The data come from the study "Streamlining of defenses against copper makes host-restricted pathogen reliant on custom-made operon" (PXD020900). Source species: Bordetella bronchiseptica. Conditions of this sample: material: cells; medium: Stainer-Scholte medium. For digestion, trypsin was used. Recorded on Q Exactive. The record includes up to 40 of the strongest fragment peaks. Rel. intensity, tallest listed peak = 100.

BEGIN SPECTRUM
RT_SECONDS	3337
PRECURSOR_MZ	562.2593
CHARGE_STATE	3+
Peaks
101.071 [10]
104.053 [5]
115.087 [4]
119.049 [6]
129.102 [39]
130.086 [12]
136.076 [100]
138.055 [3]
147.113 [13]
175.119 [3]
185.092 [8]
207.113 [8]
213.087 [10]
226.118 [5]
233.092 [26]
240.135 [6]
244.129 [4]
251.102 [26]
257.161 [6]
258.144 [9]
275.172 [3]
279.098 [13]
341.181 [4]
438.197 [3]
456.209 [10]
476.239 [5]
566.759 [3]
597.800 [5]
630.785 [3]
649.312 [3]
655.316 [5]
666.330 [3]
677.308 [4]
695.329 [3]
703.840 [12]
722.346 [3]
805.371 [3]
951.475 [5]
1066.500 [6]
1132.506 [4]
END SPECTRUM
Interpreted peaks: 147.113 is y1, 275.172 is y2, 666.330 is y5, 951.475 is y7, 476.239 is y7 2+, 1066.500 is y8, 597.800 is y9 2+, 655.316 is y10 2+, 703.840 is y11 2+, 279.098 is b2, 129.102 is y1-H2O, 130.086 is y1-NH3, 257.161 is y2-H2O, 258.144 is y2-NH3, 695.329 is y11-NH3 2+, 251.102 is a2, 185.092 is DP-CO internal, 213.087 is DP internal, 244.129 is DK internal, 341.181 is PDK internal, 456.209 is DPDK internal, 101.071 is immonium Q, 104.053 is immonium M, 136.076 is immonium Y
Putative IDs: {"YDPDKDERPYMQK": 0.99}
Mods: none
Formula: C73H109N19O25S
Monoisotopic mass: 1683.7563 Da
Mass error: -0.1 ppm
Explained intensity: 79%
Bonds covered: 8 of 12
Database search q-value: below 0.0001
Protein match: Succinate dehydrogenase iron-sulfur subunit (L490_3451, A0ABR4RIG5)
Species: Bordetella bronchiseptica
Measured neutral mass: 1683.756 Da
Residues whose order the peaks leave open: Y1-D2, E7-R8, P9-M11